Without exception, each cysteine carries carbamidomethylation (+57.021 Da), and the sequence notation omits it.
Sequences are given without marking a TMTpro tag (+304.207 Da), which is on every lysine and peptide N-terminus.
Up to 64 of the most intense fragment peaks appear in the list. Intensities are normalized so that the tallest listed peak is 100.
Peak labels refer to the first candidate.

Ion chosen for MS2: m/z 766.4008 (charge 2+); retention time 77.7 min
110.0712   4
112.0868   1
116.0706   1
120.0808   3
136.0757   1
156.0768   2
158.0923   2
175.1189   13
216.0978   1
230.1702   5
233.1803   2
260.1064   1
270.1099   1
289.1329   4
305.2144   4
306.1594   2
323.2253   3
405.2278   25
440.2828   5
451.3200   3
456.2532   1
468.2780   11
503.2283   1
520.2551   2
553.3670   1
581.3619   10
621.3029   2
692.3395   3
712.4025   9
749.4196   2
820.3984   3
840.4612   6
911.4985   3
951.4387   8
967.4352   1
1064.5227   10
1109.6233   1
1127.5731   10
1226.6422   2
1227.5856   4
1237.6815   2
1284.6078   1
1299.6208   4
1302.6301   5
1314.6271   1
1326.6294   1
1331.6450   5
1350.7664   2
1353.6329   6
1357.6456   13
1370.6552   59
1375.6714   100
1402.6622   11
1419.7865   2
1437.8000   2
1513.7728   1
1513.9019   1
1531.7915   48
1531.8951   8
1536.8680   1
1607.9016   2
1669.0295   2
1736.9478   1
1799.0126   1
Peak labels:
ion	m/z
imm R-17	112.09
imm Y	136.08
y1-17	158.09
y1	175.12
y2-17	289.13
cleaved tag	305.21
y2	306.16
y3	405.23
a1	440.28
b1	468.28
y4-17	503.23
y4	520.26
a2	553.37
b2	581.36
y5	621.30
y6	692.34
b3	712.40
y7	820.40
b4	840.46
b5	911.50
y8	951.44
y9	1064.52
b7	1127.57
b8	1226.64
parent	1531.79
Putative IDs:
1. YIMQATDVMR (99%)
Calculated mass: 1530.7859 Da
Share of listed intensity explained: 41%
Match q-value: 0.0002
Neutral mass: 1530.787 Da
Residues the ladder does not order: none

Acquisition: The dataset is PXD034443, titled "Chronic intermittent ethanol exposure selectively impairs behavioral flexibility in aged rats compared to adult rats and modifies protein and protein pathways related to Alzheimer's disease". The material is from Rattus norvegicus. Recorded for this sample: material: hippocampus; time: young adult (8 weeks old at start); tmt mix: ethanol gavage and water gavage rats; fraction: 7. Cleavage enzyme: trypsin. Spectra from Q Exactive HF.